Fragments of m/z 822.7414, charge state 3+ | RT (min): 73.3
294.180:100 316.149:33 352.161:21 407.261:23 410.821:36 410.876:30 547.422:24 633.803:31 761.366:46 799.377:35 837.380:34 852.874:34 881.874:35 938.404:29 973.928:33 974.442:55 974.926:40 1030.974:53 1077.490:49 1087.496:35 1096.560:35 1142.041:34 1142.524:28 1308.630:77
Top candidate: ALKGQFNFDHPDAFDNELIFK - highly likely, 90%
Molecular formula: C115H164N28O33; Calculated mass: 2465.2016 Da; Mass error: +0.3 ppm; Matched intensity: 38%; Bonds covered: 7 of 20; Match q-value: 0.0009; Protein: Uridine-cytidine kinase 2 (Uck2, Q99PM9); Location: 76-96; Organism: Mus musculus; Order taken from the database: A1-L2, G4-H10, P11-D12, A13-E17, F20-K21
Peak labels:
294.180  y2
407.261  y3
1096.560  y9
1308.630  y11
1077.490  y18++
761.366  y19+++
973.928  b17++

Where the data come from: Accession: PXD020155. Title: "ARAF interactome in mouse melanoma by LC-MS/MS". organism=Mus musculus. Sample details: strain: NRAS-mutated mouse melanoma cells; material: cultured melanoma cells; medium: HAM F-12 with 10% fetal bovine serum; extract: anti-ARAF immunoprecipitation, on-bead tryptic digest. For digestion, trypsin was used. Instrument: Q Exactive HF-X (fragmentation by HCD).